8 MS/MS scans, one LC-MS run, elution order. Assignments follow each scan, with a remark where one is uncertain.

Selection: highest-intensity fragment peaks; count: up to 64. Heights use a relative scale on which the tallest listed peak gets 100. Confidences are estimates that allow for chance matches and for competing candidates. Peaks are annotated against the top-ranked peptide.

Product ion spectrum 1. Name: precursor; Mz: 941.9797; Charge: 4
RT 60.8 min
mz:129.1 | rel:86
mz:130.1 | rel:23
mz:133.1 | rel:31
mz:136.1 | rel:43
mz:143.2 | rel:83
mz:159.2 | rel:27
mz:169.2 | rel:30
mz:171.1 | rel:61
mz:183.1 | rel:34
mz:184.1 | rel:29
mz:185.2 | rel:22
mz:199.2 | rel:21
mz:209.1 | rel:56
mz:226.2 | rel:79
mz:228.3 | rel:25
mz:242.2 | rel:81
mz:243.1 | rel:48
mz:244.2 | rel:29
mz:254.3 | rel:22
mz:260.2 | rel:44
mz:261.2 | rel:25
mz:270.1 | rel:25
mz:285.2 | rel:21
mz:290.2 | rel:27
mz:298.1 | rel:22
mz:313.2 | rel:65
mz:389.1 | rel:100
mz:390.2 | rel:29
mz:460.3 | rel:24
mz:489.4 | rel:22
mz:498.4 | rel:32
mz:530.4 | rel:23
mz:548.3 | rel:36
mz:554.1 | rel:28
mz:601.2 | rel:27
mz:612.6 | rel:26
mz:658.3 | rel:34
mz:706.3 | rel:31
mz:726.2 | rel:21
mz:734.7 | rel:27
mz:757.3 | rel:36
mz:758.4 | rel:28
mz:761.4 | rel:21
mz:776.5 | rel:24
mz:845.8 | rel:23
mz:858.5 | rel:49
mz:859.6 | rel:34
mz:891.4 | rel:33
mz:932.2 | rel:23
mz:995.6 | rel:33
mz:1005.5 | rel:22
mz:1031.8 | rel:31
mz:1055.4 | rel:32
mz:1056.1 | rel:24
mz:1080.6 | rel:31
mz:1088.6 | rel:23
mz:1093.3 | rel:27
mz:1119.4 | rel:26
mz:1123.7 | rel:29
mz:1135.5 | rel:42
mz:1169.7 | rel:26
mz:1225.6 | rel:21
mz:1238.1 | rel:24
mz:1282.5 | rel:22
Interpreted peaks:
* 530.4 = y4
* 658.3 = y6
* 757.3 = y7
* 858.5 = y8
* 995.6 = y9
* 498.4 = y9^2+
* 1123.7 = y10
* 734.7 = y13^2+
* 1088.6 = y19^2+
* 726.2 = y19^3+
* 1031.8 = y28^3+
* 260.2 = b2
* 389.1 = b3
* 270.1 = y2-H2O
* 242.2 = b2-H2O
* 460.3 = a4
* 601.2 = b5 or y5
* 845.8 = y22^3+ or b16^2+
* 1055.4 = y29^3+ or b29^3+
* 136.1 = imm. Y
* 159.2 = imm. W
* 390.2 = b3 isotope
* 859.6 = y8 isotope
Assignment: VC(cam)EVLASTSAPDRTTTFLYALGWTQHTVGAQNIR at M+1 [confident]
PTMs: carbamidomethylation on C2; Theoretical neutral mass: 3762.8788 Da; Protein match: Formate dehydrogenase, nitrate-inducible, major subunit (fdnG, P24183); Species: Escherichia coli

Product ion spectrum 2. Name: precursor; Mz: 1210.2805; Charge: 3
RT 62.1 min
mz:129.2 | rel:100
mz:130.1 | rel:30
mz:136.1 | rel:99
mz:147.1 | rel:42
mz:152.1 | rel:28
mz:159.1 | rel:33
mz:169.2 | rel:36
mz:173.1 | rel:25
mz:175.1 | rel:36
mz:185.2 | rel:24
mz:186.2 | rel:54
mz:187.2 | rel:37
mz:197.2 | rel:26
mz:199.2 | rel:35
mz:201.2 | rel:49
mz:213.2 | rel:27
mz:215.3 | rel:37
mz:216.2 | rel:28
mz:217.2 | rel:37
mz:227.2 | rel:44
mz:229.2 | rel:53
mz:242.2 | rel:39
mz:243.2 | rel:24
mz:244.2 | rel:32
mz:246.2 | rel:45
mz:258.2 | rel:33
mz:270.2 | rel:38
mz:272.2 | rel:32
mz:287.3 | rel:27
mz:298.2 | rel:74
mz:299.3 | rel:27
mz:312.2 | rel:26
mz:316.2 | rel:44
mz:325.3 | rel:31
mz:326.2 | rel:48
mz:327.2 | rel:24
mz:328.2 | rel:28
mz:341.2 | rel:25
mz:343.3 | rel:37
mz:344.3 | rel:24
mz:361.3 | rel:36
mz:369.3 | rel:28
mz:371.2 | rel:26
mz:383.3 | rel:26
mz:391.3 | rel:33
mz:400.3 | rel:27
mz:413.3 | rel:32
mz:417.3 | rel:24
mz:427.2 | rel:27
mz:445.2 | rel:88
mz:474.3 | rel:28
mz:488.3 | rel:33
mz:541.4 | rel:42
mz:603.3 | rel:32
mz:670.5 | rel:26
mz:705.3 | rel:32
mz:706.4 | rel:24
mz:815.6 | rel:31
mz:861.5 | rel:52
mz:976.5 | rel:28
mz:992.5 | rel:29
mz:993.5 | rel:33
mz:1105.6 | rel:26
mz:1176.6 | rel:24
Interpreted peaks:
* 175.1 = y1
* 391.3 = y3
* 861.5 = y7
* 976.5 = y8
* 1105.6 = y9
* 1176.6 = y10
* 186.2 = b2
* 287.3 = b3
* 400.3 = b4
* 383.3 = b4-NH3
* 136.1 = imm. Y
Assignment: GKTLYEVLYATPEVSKFPVSELAEDQLNDESR at M+1 [leaning]

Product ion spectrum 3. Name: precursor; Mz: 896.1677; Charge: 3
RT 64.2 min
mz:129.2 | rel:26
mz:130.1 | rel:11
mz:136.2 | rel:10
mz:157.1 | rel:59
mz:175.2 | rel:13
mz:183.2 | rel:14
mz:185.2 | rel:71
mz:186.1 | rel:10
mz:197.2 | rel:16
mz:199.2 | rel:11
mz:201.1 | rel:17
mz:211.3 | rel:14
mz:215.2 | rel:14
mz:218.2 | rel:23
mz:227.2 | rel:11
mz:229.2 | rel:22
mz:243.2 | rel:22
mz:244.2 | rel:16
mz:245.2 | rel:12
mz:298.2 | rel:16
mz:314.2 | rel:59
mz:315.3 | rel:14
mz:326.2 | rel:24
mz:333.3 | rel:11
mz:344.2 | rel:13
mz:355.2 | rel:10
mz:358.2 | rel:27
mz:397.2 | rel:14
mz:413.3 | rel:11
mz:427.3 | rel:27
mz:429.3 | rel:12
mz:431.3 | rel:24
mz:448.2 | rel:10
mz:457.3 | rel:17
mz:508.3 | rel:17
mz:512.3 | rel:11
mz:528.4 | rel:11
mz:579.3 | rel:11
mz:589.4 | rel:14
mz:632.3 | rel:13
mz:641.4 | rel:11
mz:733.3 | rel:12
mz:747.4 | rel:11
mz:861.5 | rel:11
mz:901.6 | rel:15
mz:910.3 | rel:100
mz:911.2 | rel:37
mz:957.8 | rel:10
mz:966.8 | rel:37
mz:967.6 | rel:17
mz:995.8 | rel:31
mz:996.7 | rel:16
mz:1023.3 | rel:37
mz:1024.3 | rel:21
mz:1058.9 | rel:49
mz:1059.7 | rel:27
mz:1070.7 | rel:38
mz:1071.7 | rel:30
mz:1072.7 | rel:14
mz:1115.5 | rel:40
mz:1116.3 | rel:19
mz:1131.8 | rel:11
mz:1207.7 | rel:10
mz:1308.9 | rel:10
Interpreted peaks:
* 175.2 = y1
* 431.3 = y3
* 1308.9 = y12
* 733.3 = y13^2+
* 861.5 = y16^2+
* 910.3 = y17^2+
* 966.8 = y18^2+
* 1023.3 = y19^2+
* 1058.9 = y20^2+
* 1115.5 = y21^2+
* 229.2 = b2
* 358.2 = b3
* 457.3 = b4
* 641.4 = b6
* 1070.7 = b21^2+
* 157.1 = y1-H2O
* 413.3 = y3-H2O
* 528.4 = y4-H2O
* 957.8 = y18-H2O^2+
* 201.1 = a2
* 429.3 = a4
Assignment: LDEVIALLPGAERPTILPLAGDQQR at M+1 [fairly confident]
PTMs: none; Theoretical neutral mass: 2684.4861 Da; Protein match: ATP phosphoribosyltransferase (hisG, Q8X8T4); Species: Escherichia coli

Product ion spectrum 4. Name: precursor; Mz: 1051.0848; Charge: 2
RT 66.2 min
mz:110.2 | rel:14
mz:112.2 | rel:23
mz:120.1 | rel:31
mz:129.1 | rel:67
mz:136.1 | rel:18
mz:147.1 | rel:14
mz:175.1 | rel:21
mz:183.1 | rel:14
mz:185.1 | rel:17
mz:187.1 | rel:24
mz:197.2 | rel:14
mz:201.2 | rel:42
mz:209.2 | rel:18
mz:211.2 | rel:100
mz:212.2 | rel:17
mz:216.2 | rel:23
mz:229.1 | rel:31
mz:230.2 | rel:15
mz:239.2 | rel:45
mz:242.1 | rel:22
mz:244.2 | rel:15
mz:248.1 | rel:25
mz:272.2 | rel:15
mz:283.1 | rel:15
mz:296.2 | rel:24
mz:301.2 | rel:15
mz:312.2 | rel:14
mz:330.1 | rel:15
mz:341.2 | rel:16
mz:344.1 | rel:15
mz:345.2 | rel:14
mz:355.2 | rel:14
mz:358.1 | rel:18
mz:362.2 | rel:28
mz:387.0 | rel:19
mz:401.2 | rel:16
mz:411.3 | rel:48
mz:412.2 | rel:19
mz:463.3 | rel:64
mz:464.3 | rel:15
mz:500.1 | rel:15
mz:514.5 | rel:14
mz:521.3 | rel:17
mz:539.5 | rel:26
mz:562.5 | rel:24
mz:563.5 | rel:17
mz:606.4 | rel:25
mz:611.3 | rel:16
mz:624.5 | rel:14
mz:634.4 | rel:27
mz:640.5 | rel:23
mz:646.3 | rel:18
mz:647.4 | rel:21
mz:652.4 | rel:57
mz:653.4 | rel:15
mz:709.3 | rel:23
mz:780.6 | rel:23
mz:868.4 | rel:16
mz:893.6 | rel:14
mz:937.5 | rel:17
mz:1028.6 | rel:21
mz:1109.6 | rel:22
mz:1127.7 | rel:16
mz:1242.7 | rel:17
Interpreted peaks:
* 147.1 = y1
* 248.1 = y2
* 362.2 = y3
* 463.3 = y4
* 562.5 = y5
* 709.3 = y6
* 937.5 = y8
* 1109.6 = y10
* 239.2 = b2
* 296.2 = b3
* 411.3 = b4
* 539.5 = b5
* 652.4 = b6
* 780.6 = b7
* 893.6 = b8
* 129.1 = y1-H2O
* 344.1 = y3-H2O
* 521.3 = b5-H2O
* 634.4 = b6-H2O
* 211.2 = a2
* 624.5 = a6
* 120.1 = imm. F
* 464.3 = y4 isotope
* 653.4 = b6 isotope
Assignment: (+26)-VLGDKIQLVGDDLFVTNTK [fairly confident]
PTMs: an acetaldehyde adduct on the N-terminus; Theoretical neutral mass: 2100.1467 Da; Protein match: Enolase (eno, P0A6Q1); Species: Escherichia coli

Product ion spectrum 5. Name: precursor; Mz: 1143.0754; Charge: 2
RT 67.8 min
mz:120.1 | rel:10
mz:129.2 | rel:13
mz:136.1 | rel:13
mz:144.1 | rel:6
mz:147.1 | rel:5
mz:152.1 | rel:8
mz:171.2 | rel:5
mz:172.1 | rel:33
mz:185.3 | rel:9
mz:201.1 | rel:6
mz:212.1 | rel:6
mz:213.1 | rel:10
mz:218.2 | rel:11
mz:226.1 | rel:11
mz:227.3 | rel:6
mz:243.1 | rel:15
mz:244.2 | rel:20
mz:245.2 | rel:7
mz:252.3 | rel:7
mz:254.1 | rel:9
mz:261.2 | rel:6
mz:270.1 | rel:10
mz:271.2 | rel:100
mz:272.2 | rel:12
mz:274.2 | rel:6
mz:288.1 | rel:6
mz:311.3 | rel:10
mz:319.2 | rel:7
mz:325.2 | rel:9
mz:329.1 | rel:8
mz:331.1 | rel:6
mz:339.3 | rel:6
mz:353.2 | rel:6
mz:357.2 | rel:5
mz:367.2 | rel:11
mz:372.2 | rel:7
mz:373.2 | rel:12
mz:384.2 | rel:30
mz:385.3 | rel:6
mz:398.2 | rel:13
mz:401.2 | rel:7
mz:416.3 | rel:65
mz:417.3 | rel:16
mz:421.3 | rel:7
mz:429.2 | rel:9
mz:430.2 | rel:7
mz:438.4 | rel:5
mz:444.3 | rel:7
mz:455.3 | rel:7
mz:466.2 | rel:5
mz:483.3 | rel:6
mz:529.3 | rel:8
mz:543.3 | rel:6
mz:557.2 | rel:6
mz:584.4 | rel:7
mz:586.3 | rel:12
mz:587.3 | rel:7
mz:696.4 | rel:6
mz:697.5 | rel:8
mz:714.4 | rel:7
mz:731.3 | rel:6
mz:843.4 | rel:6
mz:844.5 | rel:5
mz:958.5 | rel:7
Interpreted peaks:
* 147.1 = y1
* 218.2 = y2
* 319.2 = y3
* 416.3 = y4
* 529.3 = y5
* 586.3 = y6
* 843.4 = y8
* 958.5 = y9
* 172.1 = b2
* 271.2 = b3
* 384.2 = b4
* 483.3 = b5
* 731.3 = b7
* 201.1 = y2-NH3
* 398.2 = y4-H2O
* 696.4 = y7-H2O
* 697.5 = y7-NH3
* 254.1 = b3-NH3
* 367.2 = b4-NH3
* 466.2 = b5-NH3
* 144.1 = a2
* 243.1 = a3
* 455.3 = a5
* 120.1 = imm. F
* 136.1 = imm. Y
* 385.3 = b4 isotope
* 417.3 = y4 isotope
Assignment: NGVLVFTGDYFLDEQGLPTAK at M+1 [fairly confident]
PTMs: none; Theoretical neutral mass: 2283.1423 Da; Protein match: Protein YciN (yciN, P0AB63); Species: Escherichia coli

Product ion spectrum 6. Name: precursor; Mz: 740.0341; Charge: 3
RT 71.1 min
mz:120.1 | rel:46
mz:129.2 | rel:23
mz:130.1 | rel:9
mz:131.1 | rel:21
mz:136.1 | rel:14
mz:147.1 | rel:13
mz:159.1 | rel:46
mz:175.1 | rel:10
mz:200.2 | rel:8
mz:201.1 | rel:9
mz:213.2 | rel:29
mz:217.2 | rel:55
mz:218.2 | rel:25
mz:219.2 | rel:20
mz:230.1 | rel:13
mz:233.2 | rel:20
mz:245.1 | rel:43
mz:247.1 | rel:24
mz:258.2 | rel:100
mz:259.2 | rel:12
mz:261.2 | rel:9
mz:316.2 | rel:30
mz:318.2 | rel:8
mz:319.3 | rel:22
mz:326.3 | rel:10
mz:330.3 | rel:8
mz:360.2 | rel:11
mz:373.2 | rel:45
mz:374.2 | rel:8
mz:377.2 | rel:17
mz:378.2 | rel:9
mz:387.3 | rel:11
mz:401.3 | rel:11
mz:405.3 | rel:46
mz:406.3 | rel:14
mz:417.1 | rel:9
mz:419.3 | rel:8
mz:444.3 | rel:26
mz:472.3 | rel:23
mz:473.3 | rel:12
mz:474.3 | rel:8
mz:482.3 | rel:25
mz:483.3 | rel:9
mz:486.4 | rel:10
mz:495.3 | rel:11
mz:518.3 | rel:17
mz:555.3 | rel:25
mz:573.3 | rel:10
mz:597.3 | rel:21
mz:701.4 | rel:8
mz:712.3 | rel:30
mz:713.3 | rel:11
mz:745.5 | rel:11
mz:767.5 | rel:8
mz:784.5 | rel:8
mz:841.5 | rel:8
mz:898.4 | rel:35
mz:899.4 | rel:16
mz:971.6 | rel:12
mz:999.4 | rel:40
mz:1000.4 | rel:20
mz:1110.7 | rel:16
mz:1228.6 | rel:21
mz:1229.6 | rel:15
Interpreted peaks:
* 147.1 = y1
* 319.3 = y3
* 482.3 = y4
* 597.3 = y5
* 712.3 = y6
* 898.4 = y7
* 999.4 = y8
* 1228.6 = y10
* 258.2 = b3
* 405.3 = b4
* 518.3 = b5
* 495.3 = b10^2+
* 200.2 = y2-H2O
* 201.1 = y2-NH3
* 387.3 = b4-H2O
* 486.4 = b10-H2O^2+
* 131.1 = a2
* 230.1 = a3
* 377.2 = a4
* 971.6 = b10-H2O or y17-H2O^2+
* 120.1 = imm. F
* 136.1 = imm. Y
* 406.3 = b4 isotope
* 483.3 = y4 isotope
* 713.3 = y6 isotope
* 899.4 = y7 isotope
* 1000.4 = y8 isotope
* 1229.6 = y10 isotope
Assignment: SAVFIPFAGVTQTWDDYTAK at M+1 [fairly confident]
PTMs: none; Theoretical neutral mass: 2216.0790 Da; Protein match: Peptidase E (pepE, P0A7C7); Species: Escherichia coli

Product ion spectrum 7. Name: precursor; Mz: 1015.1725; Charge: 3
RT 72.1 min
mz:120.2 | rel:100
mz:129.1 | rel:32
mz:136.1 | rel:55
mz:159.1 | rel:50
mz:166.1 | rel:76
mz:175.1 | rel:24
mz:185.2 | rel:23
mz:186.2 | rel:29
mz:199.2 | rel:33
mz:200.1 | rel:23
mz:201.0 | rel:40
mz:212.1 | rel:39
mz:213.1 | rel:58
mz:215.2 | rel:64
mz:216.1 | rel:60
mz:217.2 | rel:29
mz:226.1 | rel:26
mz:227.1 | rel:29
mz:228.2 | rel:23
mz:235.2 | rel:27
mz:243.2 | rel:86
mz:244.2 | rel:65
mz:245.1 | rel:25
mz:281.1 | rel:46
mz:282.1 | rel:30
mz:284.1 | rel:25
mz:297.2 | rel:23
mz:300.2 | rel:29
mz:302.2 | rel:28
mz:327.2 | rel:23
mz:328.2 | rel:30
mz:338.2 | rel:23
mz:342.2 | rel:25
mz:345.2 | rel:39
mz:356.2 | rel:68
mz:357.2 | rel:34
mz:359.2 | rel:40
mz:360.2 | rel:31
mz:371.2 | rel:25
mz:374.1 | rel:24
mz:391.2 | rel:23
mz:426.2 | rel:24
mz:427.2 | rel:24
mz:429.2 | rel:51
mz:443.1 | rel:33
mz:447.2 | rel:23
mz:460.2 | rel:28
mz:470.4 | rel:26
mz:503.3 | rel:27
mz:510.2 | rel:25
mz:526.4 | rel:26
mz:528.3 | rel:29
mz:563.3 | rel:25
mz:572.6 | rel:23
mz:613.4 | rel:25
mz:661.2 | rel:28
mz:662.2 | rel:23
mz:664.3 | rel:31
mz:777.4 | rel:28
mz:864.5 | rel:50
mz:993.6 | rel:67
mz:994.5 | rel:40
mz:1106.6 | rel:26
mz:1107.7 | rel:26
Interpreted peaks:
* 175.1 = y1
* 391.2 = y3
* 563.3 = y5
* 664.3 = y6
* 777.4 = y7
* 864.5 = y8
* 993.6 = y9
* 1106.6 = y10
* 243.2 = b2
* 371.2 = b3
* 186.2 = b3^2+
* 470.4 = b4
* 374.1 = y3-NH3
* 215.2 = a2
* 136.1 = imm. Y
* 159.1 = imm. W
* 994.5 = y9 isotope
Assignment: IEKVQEYVANYINADWIESLTATSER at M+1 [tentative]; else IEKVQEYVANYIN(deam)ADWIESLTATSER [doubtful]; else IEKVQEYVAN(deam)YINADWIESLTATSER [doubtful]
Deamidation and a 13C precursor both add about 1 Da.
Protein match: Phosphate acetyltransferase (pta, P0A9M8); Species: Escherichia coli

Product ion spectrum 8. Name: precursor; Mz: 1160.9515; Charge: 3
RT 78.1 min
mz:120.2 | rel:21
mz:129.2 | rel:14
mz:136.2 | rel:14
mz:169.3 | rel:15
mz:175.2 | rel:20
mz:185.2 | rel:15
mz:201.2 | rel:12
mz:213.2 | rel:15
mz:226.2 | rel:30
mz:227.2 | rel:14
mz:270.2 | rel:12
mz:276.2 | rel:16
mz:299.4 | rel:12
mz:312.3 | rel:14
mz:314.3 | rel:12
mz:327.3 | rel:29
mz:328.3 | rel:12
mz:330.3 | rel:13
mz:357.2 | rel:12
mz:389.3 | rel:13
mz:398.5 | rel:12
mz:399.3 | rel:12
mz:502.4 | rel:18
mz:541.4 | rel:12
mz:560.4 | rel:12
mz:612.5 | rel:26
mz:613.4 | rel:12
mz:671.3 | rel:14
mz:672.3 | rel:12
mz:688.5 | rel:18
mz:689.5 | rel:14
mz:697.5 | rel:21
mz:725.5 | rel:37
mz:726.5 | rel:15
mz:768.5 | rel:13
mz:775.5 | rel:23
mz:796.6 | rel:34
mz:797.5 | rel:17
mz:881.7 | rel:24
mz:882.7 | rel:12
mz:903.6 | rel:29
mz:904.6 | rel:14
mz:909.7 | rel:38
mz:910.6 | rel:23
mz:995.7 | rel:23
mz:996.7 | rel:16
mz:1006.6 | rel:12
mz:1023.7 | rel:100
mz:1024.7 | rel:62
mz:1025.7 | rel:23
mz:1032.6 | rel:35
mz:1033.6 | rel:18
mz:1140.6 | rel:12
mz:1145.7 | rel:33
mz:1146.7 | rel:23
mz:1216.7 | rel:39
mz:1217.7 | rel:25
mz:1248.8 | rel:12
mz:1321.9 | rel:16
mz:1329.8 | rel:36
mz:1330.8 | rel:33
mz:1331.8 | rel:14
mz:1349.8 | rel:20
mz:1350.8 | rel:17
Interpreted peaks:
* 175.2 = y1
* 276.2 = y2
* 389.3 = y3
* 502.4 = y4
* 688.5 = y6
* 775.5 = y7
* 903.6 = y8
* 1032.6 = y9
* 1145.7 = y10
* 1216.7 = y11
* 1329.8 = y12
* 357.2 = b3
* 541.4 = b5
* 612.5 = b6
* 725.5 = b7
* 796.6 = b8
* 909.7 = b9
* 1023.7 = b10
* 1248.8 = b12
* 1349.8 = b13
* 1006.6 = b10-NH3
* 129.2 = a1
* 697.5 = a7
* 768.5 = a8
* 881.7 = a9
* 995.7 = a10
* 1321.9 = a13
* 120.2 = imm. F
* 726.5 = b7 isotope
* 797.5 = b8 isotope
* 904.6 = y8 isotope
* 910.6 = b9 isotope
* 1024.7 = b10 isotope
* 1033.6 = y9 isotope
* 1146.7 = y10 isotope
* 1217.7 = y11 isotope
* 1330.8 = y12 isotope
* 1350.8 = b13 isotope
Assignment: RAEIAAIALNPQTPDFNN(deam)TILALEQSGELLTR [doubtful]; else RAEIAAIALNPQTPDFN(deam)NTILALEQSGELLTR [doubtful]; else RAEIAAIALNPQTPDFNNTILALEQSGELLTR at M+1 [doubtful]
Protein match: Dipeptidyl carboxypeptidase (dcp, A0A9Q6ZSJ1); Species: Escherichia coli

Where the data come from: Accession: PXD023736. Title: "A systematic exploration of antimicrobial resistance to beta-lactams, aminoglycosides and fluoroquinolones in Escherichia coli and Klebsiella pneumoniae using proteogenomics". The sample material stems from Escherichia coli. Overnight Mueller-Hinton II broth cultures pelleted; lysis in deoxycholate buffer with heat and sonication, reduction, alkylation, acetone precipitation, trypsin digestion; nano-LC C18 90-min gradient, Orbitrap Fusion Lumos DDA, HCD with ion trap MS/MS. Conditions of this sample: material: cell pellet; medium: Mueller-Hinton II broth; time: overnight culture. Enzyme used for proteolysis: trypsin. Fragmentation: HCD; instrument: Orbitrap Fusion Lumos. Fragments were measured at unit resolution, so match them within 0.5 m/z.